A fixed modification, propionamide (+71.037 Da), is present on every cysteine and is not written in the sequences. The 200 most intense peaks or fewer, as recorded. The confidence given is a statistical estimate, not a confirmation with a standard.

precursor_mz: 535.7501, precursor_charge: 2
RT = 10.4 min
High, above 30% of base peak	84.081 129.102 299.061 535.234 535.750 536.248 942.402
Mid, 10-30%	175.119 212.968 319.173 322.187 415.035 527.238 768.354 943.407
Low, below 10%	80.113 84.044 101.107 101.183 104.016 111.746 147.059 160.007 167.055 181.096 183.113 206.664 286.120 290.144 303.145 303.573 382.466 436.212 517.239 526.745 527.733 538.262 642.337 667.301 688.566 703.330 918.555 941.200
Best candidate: KCTESEFR
Assignment confidence: very high
Elemental formula: C44H71N13O16S | Explained intensity: 49% | Cleavages seen: 6 of 7 | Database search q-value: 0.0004 | From protein: Low-density lipoprotein receptor-related protein 2 (LRP2, F1N6H1) | Protein positions: 3755-3762 | Taxon: Bos taurus | Precursor neutral mass: 1069.486 Da
Annotation:
- 175.119: y1
- 322.187: y2
- 538.262: y4
- 667.301: y5
- 768.354: y6
- 942.402: y7
- 303.145: b2
- 286.120: b2-17
- 101.107: a1
- 526.745: p-18^2
- 527.238: p-17^2
- 535.750: p^2
- 84.044: imm(E-18)
- 84.081: imm(K-17)
- 536.248: p^2 iso1
- 943.407: y7 iso1

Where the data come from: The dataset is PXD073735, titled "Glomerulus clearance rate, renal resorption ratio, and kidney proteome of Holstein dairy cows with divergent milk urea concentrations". Species of origin: Bos taurus. Conditions of this sample: strain: German Holstein; material: kidney cortex and medulla; medium: total mixed ration, 15% crude protein. Digested with trypsin. Tandem mass spectra were obtained on Q Exactive HF.